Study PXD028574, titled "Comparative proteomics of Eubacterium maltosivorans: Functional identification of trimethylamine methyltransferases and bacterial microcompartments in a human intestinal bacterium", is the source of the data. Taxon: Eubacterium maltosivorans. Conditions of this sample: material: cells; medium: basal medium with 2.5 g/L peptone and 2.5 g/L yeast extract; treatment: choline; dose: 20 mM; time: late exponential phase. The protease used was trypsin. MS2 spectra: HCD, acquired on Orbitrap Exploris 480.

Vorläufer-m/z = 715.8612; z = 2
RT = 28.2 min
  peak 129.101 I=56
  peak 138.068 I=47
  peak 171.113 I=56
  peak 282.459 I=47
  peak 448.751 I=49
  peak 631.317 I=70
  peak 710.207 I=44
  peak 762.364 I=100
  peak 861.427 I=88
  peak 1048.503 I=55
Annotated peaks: y5 = 631.317, y6 +M = 762.364, y7 +V = 861.427, b2 +VA = 171.113
Peptide call: VAAAADAVMPLMDR
Confidence: very likely, 90%
Formula: C60H103N17O19S2 | Precursor mass error: +1.5 ppm | Explained intensity: 51% | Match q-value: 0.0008 | Source protein: Uroporphyrinogen decarboxylase (URO-D) domain-containing protein (CPZ25_017860, A0A4P9CBX7) | Taxon: Eubacterium maltosivorans | Residues the ladder does not order: V1-A2, A3-A7, P10-R14